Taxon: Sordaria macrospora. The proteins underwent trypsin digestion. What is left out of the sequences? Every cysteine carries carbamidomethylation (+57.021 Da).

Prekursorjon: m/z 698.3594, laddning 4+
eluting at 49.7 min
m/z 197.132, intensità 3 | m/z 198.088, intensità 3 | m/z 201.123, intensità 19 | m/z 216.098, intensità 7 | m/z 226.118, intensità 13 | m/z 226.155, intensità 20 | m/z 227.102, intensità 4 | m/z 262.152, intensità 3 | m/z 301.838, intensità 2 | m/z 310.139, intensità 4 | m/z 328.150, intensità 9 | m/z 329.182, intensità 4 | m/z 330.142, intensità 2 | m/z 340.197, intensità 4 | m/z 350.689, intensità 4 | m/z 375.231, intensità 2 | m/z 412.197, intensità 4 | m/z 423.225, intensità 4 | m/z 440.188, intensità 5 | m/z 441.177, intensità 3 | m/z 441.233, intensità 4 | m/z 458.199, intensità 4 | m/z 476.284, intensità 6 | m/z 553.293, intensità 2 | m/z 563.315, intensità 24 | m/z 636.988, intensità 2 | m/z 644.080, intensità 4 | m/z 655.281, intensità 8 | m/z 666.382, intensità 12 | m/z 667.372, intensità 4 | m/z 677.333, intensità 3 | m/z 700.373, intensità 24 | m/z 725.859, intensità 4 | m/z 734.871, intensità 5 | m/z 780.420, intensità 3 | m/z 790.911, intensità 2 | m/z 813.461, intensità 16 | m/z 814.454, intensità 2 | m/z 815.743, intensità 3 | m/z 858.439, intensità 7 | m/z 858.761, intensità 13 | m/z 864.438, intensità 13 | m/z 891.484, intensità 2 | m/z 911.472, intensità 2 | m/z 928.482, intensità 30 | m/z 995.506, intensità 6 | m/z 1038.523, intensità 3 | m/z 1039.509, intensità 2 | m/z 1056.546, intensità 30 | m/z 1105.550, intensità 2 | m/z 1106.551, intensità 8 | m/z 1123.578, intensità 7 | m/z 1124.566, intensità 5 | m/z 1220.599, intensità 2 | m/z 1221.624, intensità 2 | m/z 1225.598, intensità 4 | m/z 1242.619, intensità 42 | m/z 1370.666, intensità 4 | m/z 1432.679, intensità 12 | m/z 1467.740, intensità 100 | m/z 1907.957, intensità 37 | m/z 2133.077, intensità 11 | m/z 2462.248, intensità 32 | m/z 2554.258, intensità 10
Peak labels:
262.152: y2
375.231: y3
476.284: y4
563.315: y5
700.373: y6
350.689: y6++
813.461: y7
928.482: y8
1056.546: y9
1242.619: y10
1370.666: y11
1467.740: y12
790.911: y13++
1907.957: y16
2133.077: y18
2462.248: y21
201.123: b2
329.182: b3
911.472: y8-NH3
1038.523: y9-H2O
1039.509: y9-NH3
1225.598: y10-NH3
677.333: y11-NH3++
725.859: y12-NH3++
1105.550: b19-H2O++
198.088: internal-QS-H2O
216.098: internal-QS
226.118: internal-PQ
226.155: internal-PK
227.102: internal-PE
310.139: internal-PET-H2O
328.150: internal-PET
330.142: internal-SQN
340.197: internal-NPK
412.197: internal-PQW
441.233: internal-PETL
458.199: internal-QSQN
655.281: internal-PQWQD
666.382: internal-PKPETL
Putative IDs:
#1 SLQSQNPKPETLPQWQDLHSTLSR, very high
Molecular formula: C121H192N36O40
Calculated monoisotopic mass: 2789.4097 Da
Mass error: -0.4 ppm
Intensity explained: 80%
Bond coverage: 16 of 23
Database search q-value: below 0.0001
Source protein: Mediator of RNA polymerase II transcription subunit 18 (MED18, A0A8S8ZHE7)
Residues: 57-80
Organism: Sordaria macrospora